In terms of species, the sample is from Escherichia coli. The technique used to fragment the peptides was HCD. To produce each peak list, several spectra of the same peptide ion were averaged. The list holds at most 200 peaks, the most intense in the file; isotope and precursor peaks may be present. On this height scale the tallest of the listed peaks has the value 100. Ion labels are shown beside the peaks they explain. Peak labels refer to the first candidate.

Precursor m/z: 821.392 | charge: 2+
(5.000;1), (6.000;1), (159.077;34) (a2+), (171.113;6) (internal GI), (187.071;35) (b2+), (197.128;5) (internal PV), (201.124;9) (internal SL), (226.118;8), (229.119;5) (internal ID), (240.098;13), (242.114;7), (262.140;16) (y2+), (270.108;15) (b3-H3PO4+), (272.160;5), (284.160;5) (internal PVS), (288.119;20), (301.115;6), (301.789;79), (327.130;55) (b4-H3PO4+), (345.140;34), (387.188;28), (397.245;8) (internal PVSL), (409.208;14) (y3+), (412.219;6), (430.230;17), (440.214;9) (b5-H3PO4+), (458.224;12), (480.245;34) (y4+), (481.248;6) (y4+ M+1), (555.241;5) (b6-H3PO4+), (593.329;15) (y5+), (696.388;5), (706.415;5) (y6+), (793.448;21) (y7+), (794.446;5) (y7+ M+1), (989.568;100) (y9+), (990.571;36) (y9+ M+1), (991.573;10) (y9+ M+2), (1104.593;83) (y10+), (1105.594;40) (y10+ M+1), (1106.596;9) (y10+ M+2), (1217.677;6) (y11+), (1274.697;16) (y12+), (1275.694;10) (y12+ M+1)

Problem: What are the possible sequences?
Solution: DAT[Phospho]GIDPVSLIAFDK
Probability correct: 99%
Other possibilities: none in contention

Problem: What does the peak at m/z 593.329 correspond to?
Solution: m/z 593.329 is labelled y5+, which refers to the last 5 residues (IAFDK), charge 1+.

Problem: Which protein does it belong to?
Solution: Large ribosomal subunit protein uL4 (rplD, P60723), residues 171 to 185.